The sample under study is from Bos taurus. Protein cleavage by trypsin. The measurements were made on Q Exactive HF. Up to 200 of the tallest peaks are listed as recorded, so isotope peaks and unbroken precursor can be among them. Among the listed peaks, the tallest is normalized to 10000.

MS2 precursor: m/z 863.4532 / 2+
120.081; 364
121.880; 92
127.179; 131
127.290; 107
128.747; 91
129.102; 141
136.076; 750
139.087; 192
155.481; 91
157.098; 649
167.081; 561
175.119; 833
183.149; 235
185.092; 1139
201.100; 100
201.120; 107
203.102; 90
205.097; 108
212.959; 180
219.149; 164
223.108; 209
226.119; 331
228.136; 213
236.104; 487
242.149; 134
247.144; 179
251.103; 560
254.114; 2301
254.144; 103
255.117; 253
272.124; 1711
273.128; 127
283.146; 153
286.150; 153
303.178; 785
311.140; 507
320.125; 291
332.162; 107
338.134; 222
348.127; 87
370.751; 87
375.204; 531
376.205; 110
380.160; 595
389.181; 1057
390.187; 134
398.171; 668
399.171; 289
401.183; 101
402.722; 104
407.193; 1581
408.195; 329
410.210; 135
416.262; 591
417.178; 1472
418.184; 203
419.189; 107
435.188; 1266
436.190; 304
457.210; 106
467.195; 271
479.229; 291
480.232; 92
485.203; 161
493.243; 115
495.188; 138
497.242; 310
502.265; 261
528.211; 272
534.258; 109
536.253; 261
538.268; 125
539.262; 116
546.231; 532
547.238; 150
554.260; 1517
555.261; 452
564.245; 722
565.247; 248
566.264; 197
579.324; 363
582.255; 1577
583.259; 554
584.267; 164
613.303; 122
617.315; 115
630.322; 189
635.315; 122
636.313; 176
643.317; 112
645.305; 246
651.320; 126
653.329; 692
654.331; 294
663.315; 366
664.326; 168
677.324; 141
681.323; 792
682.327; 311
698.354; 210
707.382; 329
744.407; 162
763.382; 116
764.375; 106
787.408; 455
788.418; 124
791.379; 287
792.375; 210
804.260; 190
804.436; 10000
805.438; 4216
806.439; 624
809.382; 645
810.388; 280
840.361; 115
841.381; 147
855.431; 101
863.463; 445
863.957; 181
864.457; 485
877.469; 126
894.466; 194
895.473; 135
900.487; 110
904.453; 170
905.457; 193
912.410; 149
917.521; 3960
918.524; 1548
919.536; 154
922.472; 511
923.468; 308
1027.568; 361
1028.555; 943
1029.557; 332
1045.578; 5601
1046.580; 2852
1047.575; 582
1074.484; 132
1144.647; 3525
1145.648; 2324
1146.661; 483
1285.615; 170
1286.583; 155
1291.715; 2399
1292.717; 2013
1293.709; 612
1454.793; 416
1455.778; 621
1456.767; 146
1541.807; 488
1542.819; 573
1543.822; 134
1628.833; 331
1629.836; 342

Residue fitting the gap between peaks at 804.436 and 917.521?
The step is 113.085; leucine or isoleucine (L/I) has residue mass 113.084 and matches it.

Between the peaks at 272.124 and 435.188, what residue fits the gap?
Taking the difference yields 163.064, in agreement with tyrosine (Y), residue mass 163.063.

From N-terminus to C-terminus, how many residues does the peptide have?
Number of residues: 14.

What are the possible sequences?
PSSYFVQLPQYIQR
Conf.: confident

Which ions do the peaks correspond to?
804.44 y6+; 1045.58 y8+; 805.44 y6+ isotope; 917.52 y7+; 1144.65 y9+; 1046.58 y8+ isotope; 1291.72 y10+; 1145.65 y9+ isotope; 254.11 b3-H2O+; 1292.72 y10+ isotope; 272.12 b3+; 407.19 a4+; 582.26 b5+; 918.52 y7+ isotope; 554.26 a5+; 417.18 b4-H2O+; 435.19 b4+; 185.09 b2+; 389.18 PQY internal; 1028.56 y8-NH3+; 175.12 y1+; 681.32 b6+; 303.18 y2+; 136.08 Imm-Y; 564.25 b5-H2O+; 653.33 a6+; 398.17 SYF internal; 157.10 a2+; 809.38 b7+; 806.44 y6+ 2nd isotope; 380.16 SYF-H2O internal; 416.26 y3+; 1047.58 y8+ 2nd isotope; 1542.82 y12+ isotope; 167.08 b2-H2O+; 251.10 SY internal; 583.26 b5+ isotope; 375.20 FVQ internal; 922.47 b8+; 311.14 YF internal; 1541.81 y12+; 1146.66 y9+ 2nd isotope; 787.41 y6-NH3+; 555.26 a5+ isotope; 663.32 b6-H2O+; 120.08 Imm-F; 579.32 y4+; 1629.84 y13+ isotope; 1029.56 y8-NH3+ isotope; 226.12 PQ internal; 1628.83 y13+; 408.20 a4+ isotope; 707.38 y5+; 682.33 b6+ isotope; 497.24 SYFV internal; 923.47 b8+ isotope; 436.19 b4+ isotope; 654.33 a6+ isotope; 320.13 SSY-H2O internal; 399.17 SYF internal isotope; 791.38 b7-H2O+; 810.39 b7+ isotope; 502.27 LPQY internal; 255.12 b3-H2O+ isotope; 565.25 b5-H2O+ isotope; 338.13 SSY internal; 228.14 VQ internal; 223.11 SY-CO internal; 418.18 b4-H2O+ isotope; 894.47 a8+; 905.46 b8-H2O+ isotope; 630.32 PQYIQ internal; 247.14 FV internal; 904.45 b8-H2O+; 584.27 b5+ 2nd isotope; 219.15 FV-CO internal; 485.20 SSYF internal; 283.15 YF-CO internal; 286.15 y2-NH3+; 410.21 YFV internal; 895.47 a8+ isotope; 1543.82 y12+ 2nd isotope; 390.19 PQY internal isotope; 242.15 QL internal; 273.13 b3+ isotope; 538.27 YFVQ internal; 788.42 y6-NH3+ isotope; 900.49 y7-NH3+; 376.21 FVQ internal isotope; 419.19 b4-H2O+ 2nd isotope

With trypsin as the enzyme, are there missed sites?
None.

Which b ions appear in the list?
b2, b3, b4, b5, b6, b7 and b8.

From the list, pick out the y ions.
y1, y2, y3, y4, y5, y6, y7, y8, y9, y10, y12 and y13.